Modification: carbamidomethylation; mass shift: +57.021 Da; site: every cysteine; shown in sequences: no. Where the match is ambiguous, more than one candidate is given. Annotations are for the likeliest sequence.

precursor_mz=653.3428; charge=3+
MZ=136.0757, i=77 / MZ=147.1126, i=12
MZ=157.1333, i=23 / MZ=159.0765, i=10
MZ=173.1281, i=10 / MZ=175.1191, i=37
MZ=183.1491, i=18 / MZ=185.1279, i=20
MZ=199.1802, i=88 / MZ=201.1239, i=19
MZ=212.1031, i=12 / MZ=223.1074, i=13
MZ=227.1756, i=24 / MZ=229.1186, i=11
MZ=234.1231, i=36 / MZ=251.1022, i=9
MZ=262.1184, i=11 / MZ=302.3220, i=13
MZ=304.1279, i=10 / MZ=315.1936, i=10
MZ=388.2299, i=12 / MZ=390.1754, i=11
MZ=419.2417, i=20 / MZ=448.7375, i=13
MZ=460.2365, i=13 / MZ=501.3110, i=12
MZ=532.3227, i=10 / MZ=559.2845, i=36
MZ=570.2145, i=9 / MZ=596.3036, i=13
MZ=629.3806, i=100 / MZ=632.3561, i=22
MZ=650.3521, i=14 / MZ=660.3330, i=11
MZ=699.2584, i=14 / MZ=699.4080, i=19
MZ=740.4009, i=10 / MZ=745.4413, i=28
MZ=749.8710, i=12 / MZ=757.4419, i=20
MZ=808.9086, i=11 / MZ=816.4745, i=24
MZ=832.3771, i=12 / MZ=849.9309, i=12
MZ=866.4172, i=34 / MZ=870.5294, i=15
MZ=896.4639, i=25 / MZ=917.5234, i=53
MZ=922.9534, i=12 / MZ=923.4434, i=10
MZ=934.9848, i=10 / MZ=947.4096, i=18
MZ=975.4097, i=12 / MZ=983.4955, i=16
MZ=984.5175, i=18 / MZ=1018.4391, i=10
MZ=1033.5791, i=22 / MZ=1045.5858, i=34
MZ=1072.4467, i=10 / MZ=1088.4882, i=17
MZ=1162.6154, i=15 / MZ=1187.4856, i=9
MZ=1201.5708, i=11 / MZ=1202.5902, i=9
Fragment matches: 175.1191 [y1], 419.2417 [y3], 532.3227 [y4], 629.3806 [y5], 315.1936 [y5(2+)], 757.4419 [y6], 870.5294 [y7], 1033.5791 [y8], 1162.6154 [y9], 650.3521 [y10(2+)], 808.9086 [y13(2+)], 866.4172 [y14(2+)], 922.9534 [y15(2+)], 227.1756 [b2], 1088.4882 [b9], 1201.5708 [b10], 740.4009 [y6-NH3], 199.1802 [a2], 201.1239 [int. LD-CO], 229.1186 [int. LD], 136.0757 [imm. Y]
Suggested sequence: LLDSTEHEYLQPILMR (confidence 99%)
Molecular formula: C87H140N22O27S | Precursor error: +4.4 ppm | Matched intensity: 45% | Precursor neutral mass: 1957.007 Da | Stretches of unproven order: S4-E6, L14-M15
Likely co-fragmented peptide: NFQTALMIAAAR [z=2] - 262.1184 [b2], 388.2299 [y4], 390.1754 [b3], 501.3110 [y5], 632.3561 [y6], 745.4413 [y7], 816.4745 [y8], 917.5234 [y9], 1045.5858 [y10]

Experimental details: The sample was taken from Giardia duodenalis assemblage B. Proteins were subjected to digestion with trypsin. Instrument used: Q Exactive HF. Fragmentation used: HCD.